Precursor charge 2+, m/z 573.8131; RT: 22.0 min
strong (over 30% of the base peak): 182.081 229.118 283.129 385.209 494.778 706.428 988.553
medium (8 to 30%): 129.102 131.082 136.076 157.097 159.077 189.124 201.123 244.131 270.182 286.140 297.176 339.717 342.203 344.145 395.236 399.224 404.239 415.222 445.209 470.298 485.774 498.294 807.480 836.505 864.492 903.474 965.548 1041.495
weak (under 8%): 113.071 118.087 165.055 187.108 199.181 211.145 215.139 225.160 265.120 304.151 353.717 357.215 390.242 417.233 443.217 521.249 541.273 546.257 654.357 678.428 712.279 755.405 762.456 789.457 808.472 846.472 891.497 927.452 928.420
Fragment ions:
182.08	y1 +Y
283.13	y2 +T
762.46	y6
891.50	y7 +E
988.55	y8 +P
494.78	y8++
159.08	b2 +GT
541.27	b5 +PER
654.36	b6 +L
864.49	b8 +PI
965.55	b9 +T
265.12	y2-H2O
485.77	y8-H2O++
131.08	a2
836.51	a8
706.43	PERLPI internal
136.08	immonium Y
Call: GTPERLPITY
Confidence: 0.99
Next best: none
PTMs: none
Molecular formula: C52H83N13O16
Theoretical neutral mass: 1145.6081 Da
Precursor mass error: +3.1 ppm
Matched intensity: 38%
Bonds covered: 7 of 9
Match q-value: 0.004
Termini: one end was not made by the enzyme

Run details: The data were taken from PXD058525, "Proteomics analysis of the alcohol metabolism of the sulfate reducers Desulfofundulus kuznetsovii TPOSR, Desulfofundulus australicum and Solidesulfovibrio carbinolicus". Sample details: organism: Desulfofundulus kuznetsovii; strain: TPOSR; material: cells; genotype: wild type; treatment: electron donor: lactate (control); dose: 20 mM; time: mid-exponential phase; setting: 55 °C. Enzymatic digestion was performed using trypsin. Spectra were acquired by HCD fragmentation; the instrument was Orbitrap Exploris 480.